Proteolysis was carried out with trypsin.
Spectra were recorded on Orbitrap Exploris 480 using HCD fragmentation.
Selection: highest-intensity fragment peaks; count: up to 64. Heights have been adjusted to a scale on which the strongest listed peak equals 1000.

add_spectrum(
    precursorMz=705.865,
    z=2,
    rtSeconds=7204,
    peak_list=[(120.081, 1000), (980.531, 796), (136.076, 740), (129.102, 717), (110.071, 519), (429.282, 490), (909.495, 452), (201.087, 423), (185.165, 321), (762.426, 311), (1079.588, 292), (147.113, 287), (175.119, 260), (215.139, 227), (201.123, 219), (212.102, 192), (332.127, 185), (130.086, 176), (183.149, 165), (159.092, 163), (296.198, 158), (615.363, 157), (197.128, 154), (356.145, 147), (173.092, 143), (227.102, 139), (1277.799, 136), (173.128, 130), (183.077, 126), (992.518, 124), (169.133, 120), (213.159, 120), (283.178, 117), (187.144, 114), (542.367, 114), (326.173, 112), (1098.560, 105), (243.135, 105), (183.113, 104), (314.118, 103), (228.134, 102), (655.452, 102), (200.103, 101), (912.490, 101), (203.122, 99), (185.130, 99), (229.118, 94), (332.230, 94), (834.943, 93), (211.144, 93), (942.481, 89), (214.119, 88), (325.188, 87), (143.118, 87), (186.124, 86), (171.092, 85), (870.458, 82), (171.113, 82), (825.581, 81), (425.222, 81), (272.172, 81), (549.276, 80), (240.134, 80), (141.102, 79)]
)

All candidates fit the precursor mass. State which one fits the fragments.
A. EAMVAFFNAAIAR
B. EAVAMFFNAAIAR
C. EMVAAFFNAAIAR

The answer is EAMVAFFNAAIAR, option A. Ion types: b and y; matched: 7 for A, 5 for B and 5 for C.

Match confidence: 99%
Fragment assignments:
mz,ion
120.081,imm. F
173.092,a(2)
175.119,y(1)
183.077,b(2)-H2O
201.087,b(2)
314.118,b(3)-H2O
332.127,b(3)
615.363,y(6)
762.426,y(7)
909.495,y(8)
980.531,y(9)